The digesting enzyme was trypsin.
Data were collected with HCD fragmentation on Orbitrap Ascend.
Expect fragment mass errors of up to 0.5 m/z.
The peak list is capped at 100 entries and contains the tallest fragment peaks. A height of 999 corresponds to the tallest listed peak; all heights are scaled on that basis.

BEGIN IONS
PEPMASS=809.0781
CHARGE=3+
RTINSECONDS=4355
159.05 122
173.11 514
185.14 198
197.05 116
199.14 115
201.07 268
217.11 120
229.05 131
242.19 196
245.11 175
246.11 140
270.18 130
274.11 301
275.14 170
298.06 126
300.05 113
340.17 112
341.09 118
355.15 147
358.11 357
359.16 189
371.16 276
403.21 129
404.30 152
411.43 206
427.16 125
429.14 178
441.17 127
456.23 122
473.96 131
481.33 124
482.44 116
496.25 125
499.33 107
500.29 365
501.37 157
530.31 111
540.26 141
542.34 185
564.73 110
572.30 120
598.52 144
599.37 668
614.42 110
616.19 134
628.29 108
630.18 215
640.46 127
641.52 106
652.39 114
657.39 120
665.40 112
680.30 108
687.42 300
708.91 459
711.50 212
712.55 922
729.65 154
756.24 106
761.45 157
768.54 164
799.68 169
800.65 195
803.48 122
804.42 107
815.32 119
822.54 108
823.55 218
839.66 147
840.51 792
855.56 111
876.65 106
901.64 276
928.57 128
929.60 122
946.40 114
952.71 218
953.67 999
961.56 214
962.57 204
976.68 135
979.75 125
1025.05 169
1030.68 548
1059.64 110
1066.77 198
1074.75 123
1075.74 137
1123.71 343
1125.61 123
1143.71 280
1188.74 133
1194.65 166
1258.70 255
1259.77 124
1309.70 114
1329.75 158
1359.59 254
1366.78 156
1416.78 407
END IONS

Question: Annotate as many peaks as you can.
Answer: y1+ = 185.14, b3-H2O+ = 340.17, b3+ = 358.11, y3+ = 371.16, y4+ = 500.29, y4+ iso1 = 501.37, a5+ or b9++ = 530.31, b5-H2O+ = 540.26, y5+ = 599.37, b13++ = 680.30, y6+ = 712.55, y7-H2O+ = 822.54, y7+ = 840.51, b8+ = 946.40, y8+ = 953.67, y9+ = 1066.77, y10+ = 1123.71, y11+ = 1194.65, y12+ = 1309.70, b13+ = 1359.59, y13+ = 1366.78

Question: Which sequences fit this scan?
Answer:
  ELDLSNNC(cam)LGDAGILQLVESVR(+10) (secure)

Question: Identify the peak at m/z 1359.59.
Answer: The m/z 1359.59 peak is b13+, meaning the first 13 residues (ELDLSNNCLGDAG), charge 1+.